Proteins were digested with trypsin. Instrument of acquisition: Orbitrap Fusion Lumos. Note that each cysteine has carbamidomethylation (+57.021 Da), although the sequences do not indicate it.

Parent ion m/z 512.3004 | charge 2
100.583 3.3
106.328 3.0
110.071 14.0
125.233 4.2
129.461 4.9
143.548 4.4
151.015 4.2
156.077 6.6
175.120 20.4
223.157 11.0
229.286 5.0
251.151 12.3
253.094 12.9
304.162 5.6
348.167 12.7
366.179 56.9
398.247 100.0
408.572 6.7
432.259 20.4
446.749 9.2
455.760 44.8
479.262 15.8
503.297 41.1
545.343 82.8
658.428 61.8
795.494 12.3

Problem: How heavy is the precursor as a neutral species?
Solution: In daltons, 1022.586, from (m/z − 1.00728) × 2.

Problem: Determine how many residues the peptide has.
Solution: 8 amino acid residues.

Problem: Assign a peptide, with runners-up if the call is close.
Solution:
1. LDHIIKER (prob. 0.99)

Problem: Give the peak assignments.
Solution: y1 +R = 175.120; y2 +E = 304.162; y3 +K = 432.259; y4 +I = 545.343; y5 +I = 658.428; y6 +H = 795.494; y6^2 = 398.247; y7^2 +D = 455.760; b3 +LDH = 366.179; b4 +I = 479.262; b3-H2O = 348.167; precursor-H2O^2 = 503.297; int HI-CO = 223.157; int HI = 251.151; int DH = 253.094; H immonium = 110.071

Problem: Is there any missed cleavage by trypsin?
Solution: It contains 1, located after K6.

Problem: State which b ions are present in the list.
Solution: b3 and b4.

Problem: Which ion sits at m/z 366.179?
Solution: m/z 366.179, ion b3, the first 3 residues (LDH), charge 1+.

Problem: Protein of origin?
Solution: Pescadillo homolog (PES1, O00541), residues 116 to 123.